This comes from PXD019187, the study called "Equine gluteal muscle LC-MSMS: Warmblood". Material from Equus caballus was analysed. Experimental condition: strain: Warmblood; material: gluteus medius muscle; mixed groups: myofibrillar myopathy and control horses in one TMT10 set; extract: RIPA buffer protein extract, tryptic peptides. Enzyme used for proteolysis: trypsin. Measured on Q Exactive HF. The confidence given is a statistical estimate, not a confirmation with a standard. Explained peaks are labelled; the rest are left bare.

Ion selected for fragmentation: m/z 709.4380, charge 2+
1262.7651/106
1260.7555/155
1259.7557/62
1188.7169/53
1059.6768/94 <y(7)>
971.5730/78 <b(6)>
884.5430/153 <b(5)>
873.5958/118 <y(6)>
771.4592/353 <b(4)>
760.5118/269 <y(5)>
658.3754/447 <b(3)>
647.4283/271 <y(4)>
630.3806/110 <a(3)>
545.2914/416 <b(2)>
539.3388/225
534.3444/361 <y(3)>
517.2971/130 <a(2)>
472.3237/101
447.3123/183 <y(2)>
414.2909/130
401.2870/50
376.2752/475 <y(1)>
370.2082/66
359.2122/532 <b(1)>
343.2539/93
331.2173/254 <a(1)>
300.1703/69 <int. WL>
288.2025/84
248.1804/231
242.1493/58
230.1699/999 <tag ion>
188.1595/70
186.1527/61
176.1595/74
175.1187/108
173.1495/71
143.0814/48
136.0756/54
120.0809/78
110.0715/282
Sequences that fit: {"[TMT6plex]-EWLLLSAK[TMT6plex]": "confident"}
Molecular formula: C62[13C]8H114N12[15N]2O16; Bonds covered: 7 of 7; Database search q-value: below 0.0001